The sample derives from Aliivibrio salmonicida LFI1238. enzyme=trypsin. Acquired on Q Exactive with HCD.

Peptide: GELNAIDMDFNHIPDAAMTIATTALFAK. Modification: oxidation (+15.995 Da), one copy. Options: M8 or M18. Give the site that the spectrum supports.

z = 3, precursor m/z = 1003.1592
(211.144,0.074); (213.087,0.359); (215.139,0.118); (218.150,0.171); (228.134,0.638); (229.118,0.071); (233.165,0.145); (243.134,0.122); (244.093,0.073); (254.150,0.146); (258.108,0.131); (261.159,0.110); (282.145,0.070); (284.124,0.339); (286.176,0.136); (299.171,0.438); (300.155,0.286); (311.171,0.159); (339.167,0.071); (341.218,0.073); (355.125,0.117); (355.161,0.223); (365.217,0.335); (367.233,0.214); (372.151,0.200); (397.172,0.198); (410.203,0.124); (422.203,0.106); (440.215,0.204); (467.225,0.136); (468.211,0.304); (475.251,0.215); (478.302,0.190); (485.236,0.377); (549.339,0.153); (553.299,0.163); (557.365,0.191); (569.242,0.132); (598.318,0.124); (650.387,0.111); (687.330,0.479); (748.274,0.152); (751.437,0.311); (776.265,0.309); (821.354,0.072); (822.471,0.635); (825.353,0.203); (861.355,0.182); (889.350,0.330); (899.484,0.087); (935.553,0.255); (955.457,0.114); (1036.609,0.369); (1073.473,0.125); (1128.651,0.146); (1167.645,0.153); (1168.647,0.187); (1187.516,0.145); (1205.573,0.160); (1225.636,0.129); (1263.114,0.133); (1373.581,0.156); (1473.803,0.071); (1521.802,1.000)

y11 at 1167.645, b12 at 1373.581 and y15 at 1521.802 will fit M8 but will not fit M18. Position of the modification: M8. Written out: GELNAIDM(ox)DFNHIPDAAMTIATTALFAK.

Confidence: confident
Fragment ions: 1521.802 = y15; 228.134 = int LN; 822.471 = y8; 299.171 = int LNA; 485.236 = b5; 1036.609 = y10; 213.087 = int PD; 284.124 = int PDA; 365.217 = y3; 751.437 = y7; 468.211 = b5-NH3; 300.155 = b3; 935.553 = y9; 355.161 = int PDAA; 397.172 = b4-NH3; 478.302 = y4; 1168.647 = y11 iso1; 218.150 = y2; 1205.573 = y22++; 1373.581 = b12; 549.339 = y5; 1167.645 = y11; 233.165 = int LF-CO; 467.225 = b5-H2O; 286.176 = int TIA; 258.108 = int DAA; 598.318 = b6; 243.134 = int EL; 215.139 = int TI; 650.387 = y6; 261.159 = int LF; 211.144 = int IP; 229.118 = int ID; 282.145 = b3-H2O